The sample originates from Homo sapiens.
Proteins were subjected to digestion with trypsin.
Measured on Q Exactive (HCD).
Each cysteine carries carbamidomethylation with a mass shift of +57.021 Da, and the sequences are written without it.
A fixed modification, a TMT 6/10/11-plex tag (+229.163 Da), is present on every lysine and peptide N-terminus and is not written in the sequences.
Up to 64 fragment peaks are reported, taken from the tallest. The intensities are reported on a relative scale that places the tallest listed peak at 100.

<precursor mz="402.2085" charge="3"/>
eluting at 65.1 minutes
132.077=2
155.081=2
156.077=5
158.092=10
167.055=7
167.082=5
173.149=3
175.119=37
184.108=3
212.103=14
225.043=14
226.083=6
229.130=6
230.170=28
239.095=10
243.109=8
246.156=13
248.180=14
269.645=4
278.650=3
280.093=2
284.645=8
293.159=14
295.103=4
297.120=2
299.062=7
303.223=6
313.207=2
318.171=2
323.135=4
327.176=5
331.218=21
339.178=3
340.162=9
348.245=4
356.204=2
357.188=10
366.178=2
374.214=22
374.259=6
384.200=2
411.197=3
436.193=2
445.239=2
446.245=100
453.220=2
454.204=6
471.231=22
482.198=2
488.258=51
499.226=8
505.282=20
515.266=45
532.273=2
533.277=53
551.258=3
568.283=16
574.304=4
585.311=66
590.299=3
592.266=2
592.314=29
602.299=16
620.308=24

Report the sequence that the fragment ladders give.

The neutral mass is 1203.604 Da for the 3+ precursor at m/z 402.2085.

y ladder, read from the C-terminal end, beginning with water plus a proton (19.018):
y1 175.119: +156.101 = R
y2 246.156: +71.037 = A
y3 374.214: +128.058 = Q
y4 488.258: +114.044 = N
y5 585.311: +97.053 = P
Gap between the last y ion and the whole peptide (MH+): 619.30 = unidentified residues

b ions, from the N-terminus, starting at a proton (1.007):
b1 331.218: +330.211 = T with the terminal +229.16
b2 446.245: +115.027 = D
b3 533.277: +87.032 = S
b4 620.308: +87.031 = S

The spectrum is assigned to TDSSPNQAR, calculated mass 1203.605 Da.

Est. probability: 0.99
Fragment assignments:
y_1-17 158.092
y_1 175.119
internal-PN-28 184.108
internal-PN 212.103
y_2-17 229.130
intact tag 230.170
internal-NQ 243.109
y_2 246.156
y_5-17^2 284.645
y_5^2 293.159
a_1 303.223
b_1 331.218
internal-PNQ 340.162
y_3-18 356.204
y_3-17 357.188
y_3 374.214
internal-PNQA 411.197
b_2 446.245
y_4-17 471.231
y_4 488.258
a_3 505.282
b_3-18 515.266
b_3 533.277
y_5-17 568.283
y_5 585.311
a_4 592.314
b_4-18 602.299
b_4 620.308